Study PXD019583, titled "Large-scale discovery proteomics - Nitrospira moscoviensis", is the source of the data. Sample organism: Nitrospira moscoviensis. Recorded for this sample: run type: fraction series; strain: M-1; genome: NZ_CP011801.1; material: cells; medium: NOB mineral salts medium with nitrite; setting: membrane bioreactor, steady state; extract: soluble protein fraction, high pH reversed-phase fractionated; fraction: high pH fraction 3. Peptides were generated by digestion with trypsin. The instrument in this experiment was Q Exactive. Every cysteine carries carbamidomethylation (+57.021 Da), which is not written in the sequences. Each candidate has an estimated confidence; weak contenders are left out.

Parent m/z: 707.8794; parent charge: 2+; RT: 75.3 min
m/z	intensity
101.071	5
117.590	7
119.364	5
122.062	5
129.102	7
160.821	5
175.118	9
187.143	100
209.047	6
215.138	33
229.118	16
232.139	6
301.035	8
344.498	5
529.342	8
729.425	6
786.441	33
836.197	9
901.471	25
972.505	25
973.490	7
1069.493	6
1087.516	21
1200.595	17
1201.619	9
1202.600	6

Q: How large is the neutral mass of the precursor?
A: 1413.744 Da, found by subtracting 1.00728 from the m/z and multiplying the difference by 2.

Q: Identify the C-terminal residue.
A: That is arginine (R).

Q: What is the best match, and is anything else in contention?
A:
1. TILDAN[+0.9840]GAEALLGR 99%

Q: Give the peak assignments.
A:
y1: 175.118
a2: 187.143
b2: 215.138
internal LD: 229.118
y2: 232.139
y5: 529.342
y7: 729.425
y8: 786.441
y9: 901.471
y10: 972.505

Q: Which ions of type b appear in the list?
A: b2.

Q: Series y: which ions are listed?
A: y1, y2, y5, y7, y8, y9 and y10.

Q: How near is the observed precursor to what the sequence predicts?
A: m/z calculated: 707.8805. Resulting error: -1.5 ppm.

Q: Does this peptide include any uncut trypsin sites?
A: Zero missed sites.